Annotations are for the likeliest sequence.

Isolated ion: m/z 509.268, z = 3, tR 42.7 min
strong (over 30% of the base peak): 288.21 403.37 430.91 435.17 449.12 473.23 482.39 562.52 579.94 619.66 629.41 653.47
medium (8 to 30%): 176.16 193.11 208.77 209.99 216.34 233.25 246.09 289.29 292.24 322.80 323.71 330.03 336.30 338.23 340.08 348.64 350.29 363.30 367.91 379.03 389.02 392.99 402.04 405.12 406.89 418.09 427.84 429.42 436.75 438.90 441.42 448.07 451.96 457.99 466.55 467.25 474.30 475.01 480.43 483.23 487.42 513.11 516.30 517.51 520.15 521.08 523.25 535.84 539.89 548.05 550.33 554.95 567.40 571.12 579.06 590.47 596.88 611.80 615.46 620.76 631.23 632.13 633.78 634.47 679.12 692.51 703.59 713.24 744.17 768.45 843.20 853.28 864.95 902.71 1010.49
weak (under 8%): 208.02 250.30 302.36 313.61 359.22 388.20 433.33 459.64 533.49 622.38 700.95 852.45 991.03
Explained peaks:
288.21 → y2 +IR
403.37 → y3 +D
516.30 → y4 +I
629.41 → y5 +L
579.94 → y9^2
653.47 → y10^2 +F
336.30 → b4^2
768.45 → b5 +P
449.12 → b6^2 +E
1010.49 → b7 +L
562.52 → b8^2 +I
619.66 → b9^2 +D
193.11 → a1
Call: (cam)-YFRM(ox)PELIDIR, probability 0.70; or something unlisted, probability 0.30

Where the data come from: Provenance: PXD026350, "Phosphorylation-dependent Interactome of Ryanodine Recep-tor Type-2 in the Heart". Species sampled: Mus musculus. Sample conditions: material: heart ventricle lysate. Digestion: trypsin. Instrument: LTQ Orbitrap Discovery (fragmentation by CID). The fragment scans are low resolution (about ±0.5 m/z).